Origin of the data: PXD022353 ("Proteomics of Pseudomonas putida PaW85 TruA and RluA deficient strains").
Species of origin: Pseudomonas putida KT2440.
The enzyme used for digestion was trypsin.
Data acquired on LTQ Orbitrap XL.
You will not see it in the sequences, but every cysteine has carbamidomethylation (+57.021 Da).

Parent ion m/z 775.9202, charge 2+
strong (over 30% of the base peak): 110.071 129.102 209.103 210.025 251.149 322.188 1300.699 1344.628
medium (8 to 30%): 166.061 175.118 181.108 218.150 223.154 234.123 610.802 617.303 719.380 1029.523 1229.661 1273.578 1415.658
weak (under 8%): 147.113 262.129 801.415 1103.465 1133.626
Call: LHASIIDHGFEIAK (99%)
Calculated mass: 1549.8253 Da
Explained intensity: 70%
Backbone bonds with an ion: 8 of 13
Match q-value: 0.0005
From protein: Universal stress protein family (PP_2187, Q88KV2)
Residues: 151-164
Organism: Pseudomonas putida
Order taken from the database: S4-I5, I6-D7, H8-E11
What each peak is: immonium H = 110.071 | y1-H2O+ = 129.102 | y1+ = 147.113 | HA-CO internal = 181.108 | HA internal = 209.103 | y2+ = 218.150 | a2+ = 223.154 | b2+ = 251.149 | b3+ = 322.188 | b11++ = 610.802 | y13++ = 719.380 | y7+ = 801.415 | y9+ = 1029.523 | y11+ = 1229.661 | y12+ = 1300.699